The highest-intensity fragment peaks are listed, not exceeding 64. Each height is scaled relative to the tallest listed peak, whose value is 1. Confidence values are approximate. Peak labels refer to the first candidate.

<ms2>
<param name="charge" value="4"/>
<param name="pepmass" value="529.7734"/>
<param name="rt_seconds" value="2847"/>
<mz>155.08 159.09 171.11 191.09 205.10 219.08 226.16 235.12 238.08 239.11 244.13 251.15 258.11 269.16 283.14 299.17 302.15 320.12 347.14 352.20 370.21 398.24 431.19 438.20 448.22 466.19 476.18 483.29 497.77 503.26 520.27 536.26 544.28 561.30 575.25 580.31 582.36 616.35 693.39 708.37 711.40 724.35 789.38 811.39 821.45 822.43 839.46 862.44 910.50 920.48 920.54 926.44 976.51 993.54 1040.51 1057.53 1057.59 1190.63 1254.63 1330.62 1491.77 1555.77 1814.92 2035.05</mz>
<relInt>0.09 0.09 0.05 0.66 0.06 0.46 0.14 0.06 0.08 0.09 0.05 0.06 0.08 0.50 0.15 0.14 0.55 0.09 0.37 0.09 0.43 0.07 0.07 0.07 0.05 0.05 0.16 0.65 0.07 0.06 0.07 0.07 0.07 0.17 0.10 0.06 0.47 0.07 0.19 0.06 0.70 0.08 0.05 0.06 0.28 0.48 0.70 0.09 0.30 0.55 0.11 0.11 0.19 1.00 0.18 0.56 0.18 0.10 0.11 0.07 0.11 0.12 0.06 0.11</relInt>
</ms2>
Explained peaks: 159.09 = Imm-W, 205.10 = y1, 244.13 = b2, 283.14 = b3-H2O, 302.15 = y2, 431.19 = b4-NH3, 448.22 = b4, 536.26 = y4, 544.28 = b5-NH3, 561.30 = b5, 580.31 = b10-NH3(2+), 811.39 = y6, 1330.62 = y10, 1491.77 = y12-CH4SO, 1555.77 = y12, 1814.92 = b15
Candidates: {"KDGFIPKNYIEM[+15.9949]KPHPW": 0.90}
Mods: oxidation on M12; Formula: C100H146N24O25S; Theoretical neutral mass: 2115.0612 Da; Precursor mass error: +1.6 ppm; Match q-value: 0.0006; Observed mass: 2115.064 Da; Order taken from the database: K1-D2, G3-F4, P6-K7, N8-E11, M12-K13, P14-H15
Apparently also in the isolation window: M[+15.9949]AQEVLTHL [z=2] - 219.08 = b2, 269.16 = y2, 347.14 = b3, 370.21 = y3, 476.18 = b4, 483.29 = y4, 575.25 = b5, 582.36 = y5, 711.40 = y6, 789.38 = b7, 839.46 = y7, 910.50 = y8, 926.44 = b8

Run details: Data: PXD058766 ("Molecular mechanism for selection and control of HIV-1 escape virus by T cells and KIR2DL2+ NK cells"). Organisms in this study: Homo sapiens and Human immunodeficiency virus 1. HLA class I-peptide complexes immunoprecipitated with W6/32 from infected cells, acid-eluted, RP-HPLC pre-fractionated into odd/even pools; nanoLC C18 60 min gradient, Q Exactive HF-X DDA, HCD. Protease: none.